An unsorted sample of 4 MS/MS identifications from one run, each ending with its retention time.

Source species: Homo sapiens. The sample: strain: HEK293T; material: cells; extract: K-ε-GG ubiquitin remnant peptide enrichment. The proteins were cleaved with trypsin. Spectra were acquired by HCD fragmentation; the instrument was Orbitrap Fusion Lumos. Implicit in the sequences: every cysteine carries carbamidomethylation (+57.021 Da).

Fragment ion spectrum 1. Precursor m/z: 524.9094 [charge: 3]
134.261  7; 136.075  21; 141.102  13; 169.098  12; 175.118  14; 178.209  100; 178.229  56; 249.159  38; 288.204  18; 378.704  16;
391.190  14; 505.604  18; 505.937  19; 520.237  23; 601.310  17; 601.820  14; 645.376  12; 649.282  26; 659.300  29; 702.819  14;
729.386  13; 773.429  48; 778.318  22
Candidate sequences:
1. APSPEK(gg)AEEESER (99%)
Annotation:
y10++	659.30
y5	649.28
y4	520.24
y6	778.32
y11++	702.82
y3	391.19
y1	175.12
a2	141.10
b2	169.10
tR = 38.3 min

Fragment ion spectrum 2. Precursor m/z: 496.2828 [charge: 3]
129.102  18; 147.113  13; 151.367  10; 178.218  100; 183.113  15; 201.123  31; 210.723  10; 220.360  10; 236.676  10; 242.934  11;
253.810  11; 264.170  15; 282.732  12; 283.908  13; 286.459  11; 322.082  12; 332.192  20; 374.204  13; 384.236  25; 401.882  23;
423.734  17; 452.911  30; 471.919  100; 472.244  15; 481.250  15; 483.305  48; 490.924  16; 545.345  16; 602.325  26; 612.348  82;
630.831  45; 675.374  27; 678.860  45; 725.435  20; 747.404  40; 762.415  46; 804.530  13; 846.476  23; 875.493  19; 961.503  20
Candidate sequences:
1. RINVELSTK(gg)GQK (99%)
Annotation:
b5	612.35
b4	483.31
y6	762.42
y5	675.37
b3	384.24
y3	332.19
b6	725.44
y7	875.49
y1-H2O	129.10
y1	147.11
tR = 40.0 min

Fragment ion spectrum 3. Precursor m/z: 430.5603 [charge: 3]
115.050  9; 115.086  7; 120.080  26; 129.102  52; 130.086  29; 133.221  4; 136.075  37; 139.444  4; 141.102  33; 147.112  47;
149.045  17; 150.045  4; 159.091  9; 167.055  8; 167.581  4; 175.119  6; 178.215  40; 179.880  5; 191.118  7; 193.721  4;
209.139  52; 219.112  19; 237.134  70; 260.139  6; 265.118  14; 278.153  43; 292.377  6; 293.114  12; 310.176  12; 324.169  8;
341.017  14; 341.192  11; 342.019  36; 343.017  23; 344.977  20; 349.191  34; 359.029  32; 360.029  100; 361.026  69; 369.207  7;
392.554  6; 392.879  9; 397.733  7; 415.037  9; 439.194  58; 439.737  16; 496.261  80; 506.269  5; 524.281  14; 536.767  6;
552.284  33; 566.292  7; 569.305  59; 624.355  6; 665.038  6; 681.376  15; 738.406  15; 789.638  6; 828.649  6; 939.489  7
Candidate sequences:
1. HVSDLK(gg)FAMK (99%)
Annotation:
y4	496.26
b2	237.13
b4	439.19
y1-H2O	129.10
a2	209.14
y1	147.11
y2	278.15
y3	349.19
b5	552.28
y1-NH3	130.09
imm(F)	120.08
y5	738.41
a5	524.28
b3	324.17
tR = 47.4 min

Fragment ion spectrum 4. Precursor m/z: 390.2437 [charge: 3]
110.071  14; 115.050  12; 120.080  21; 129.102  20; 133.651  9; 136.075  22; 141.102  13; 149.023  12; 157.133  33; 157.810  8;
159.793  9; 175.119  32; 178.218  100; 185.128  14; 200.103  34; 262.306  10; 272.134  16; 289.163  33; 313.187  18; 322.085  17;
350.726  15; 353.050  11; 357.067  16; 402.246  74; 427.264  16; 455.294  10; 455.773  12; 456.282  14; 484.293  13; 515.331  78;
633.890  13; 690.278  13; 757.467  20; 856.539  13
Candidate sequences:
1. LAQVK(gg)LLNR (99%)
Annotation:
y4	515.33
y3	402.25
int AQ	200.10
y2	289.16
a2	157.13
y1	175.12
y5	757.47
b3	313.19
y2-NH3	272.13
b2	185.13
y7-NH3++	484.29
y6	856.54
tR = 50.7 min